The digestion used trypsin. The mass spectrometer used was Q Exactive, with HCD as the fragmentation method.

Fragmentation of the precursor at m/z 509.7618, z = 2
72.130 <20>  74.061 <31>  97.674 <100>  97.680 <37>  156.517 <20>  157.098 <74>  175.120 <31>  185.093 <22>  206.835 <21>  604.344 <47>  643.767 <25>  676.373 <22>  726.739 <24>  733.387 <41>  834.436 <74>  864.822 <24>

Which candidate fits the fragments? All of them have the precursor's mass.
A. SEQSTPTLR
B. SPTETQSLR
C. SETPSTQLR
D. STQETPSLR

Candidate B. Count of matched b and y ions: 1 for A, 5 for B, 2 for C and 1 for D.

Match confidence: 99%
Fragment assignments:
  157.098 a_2
  834.436 y_7
  604.344 y_5
  733.387 y_6
  74.061 Imm-T
  175.120 y_1
  185.093 b_2